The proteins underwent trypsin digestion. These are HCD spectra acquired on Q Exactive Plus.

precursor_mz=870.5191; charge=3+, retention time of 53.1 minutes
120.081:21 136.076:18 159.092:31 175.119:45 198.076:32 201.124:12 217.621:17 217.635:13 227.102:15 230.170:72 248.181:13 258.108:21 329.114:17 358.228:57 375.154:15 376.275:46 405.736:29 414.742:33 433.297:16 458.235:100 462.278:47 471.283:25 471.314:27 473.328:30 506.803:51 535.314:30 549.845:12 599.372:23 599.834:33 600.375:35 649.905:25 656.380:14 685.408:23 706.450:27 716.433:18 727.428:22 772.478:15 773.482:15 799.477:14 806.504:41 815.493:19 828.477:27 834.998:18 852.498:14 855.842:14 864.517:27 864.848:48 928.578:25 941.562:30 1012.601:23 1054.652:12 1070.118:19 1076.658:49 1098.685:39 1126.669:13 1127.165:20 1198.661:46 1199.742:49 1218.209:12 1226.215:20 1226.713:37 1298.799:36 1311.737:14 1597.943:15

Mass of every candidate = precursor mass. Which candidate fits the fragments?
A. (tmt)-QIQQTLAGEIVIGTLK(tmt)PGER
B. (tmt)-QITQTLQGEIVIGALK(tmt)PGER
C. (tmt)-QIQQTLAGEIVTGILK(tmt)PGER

Candidate C. Ion types: b and y; matched: 25 for A, 10 for B and 27 for C.

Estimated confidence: 99%
Marked peaks: y1 175.12 | int. VT 201.12 | tag ion 230.17 | int. AGE 258.11 | b1 358.23 | y4 458.24 | b2 471.31 | y8 2+ 549.85 | b3 599.37 | y9 2+ 600.38 | y10 2+ 649.91 | y11 2+ 706.45 | b4 727.43 | y13 2+ 799.48 | y5 815.49 | b5 828.48 | y14 2+ 835.00 | precursor-H2O 3+ 864.52 | precursor-NH3 3+ 864.85 | y6 928.58 | b6 941.56 | b7 1012.60 | y18 2+ 1070.12 | b16 2+ 1076.66 | y8 1098.69 | y19 2+ 1126.67 | y19 2+ isotope 1127.17 | b9 1198.66 | y9 1199.74 | b19 2+ 1218.21 | y10 1298.80 | b10 1311.74 | y13 1597.94